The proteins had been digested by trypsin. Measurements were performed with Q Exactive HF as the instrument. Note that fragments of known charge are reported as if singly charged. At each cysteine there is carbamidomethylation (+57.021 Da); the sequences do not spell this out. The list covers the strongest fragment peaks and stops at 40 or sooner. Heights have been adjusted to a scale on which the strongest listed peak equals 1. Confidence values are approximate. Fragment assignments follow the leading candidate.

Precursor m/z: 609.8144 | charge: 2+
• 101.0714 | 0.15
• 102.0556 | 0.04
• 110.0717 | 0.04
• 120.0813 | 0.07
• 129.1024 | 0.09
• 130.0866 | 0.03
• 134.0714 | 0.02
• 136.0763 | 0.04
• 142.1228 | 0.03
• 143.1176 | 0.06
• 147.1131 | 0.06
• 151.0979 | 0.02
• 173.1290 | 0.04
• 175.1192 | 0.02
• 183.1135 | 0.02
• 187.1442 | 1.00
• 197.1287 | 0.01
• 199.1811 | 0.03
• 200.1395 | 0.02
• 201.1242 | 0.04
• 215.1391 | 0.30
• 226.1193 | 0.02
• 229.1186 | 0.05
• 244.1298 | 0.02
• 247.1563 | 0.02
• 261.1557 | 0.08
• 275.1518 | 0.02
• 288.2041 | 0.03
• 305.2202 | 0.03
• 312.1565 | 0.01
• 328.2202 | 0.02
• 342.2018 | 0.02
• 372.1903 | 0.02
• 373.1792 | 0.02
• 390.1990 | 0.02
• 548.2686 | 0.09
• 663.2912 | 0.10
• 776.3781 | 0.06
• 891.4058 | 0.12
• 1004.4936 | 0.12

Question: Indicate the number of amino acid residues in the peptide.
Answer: It has 11 residues.

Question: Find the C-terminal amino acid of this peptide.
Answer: That is lysine (K).

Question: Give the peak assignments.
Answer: y1 +K (147.1131); y2 +N (261.1557); y3 +E (390.1990); y5 +GT (548.2686); y6 +D (663.2912); y7 +L (776.3781); y8 +D (891.4058); y9 +I (1004.4936); b2 +TL (215.1391); b3 +I (328.2202); y1-H2O (129.1024); y1-NH3 (130.0866); y2-NH3 (244.1298); y3-H2O (372.1903); b2-H2O (197.1287); a2 (187.1442); internal-ID-CO (201.1242); internal-ID (229.1186); internal-LID (342.2018); imm(E) (102.0556)

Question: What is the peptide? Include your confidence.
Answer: TLIDLDGTENK
Conf.: 0.99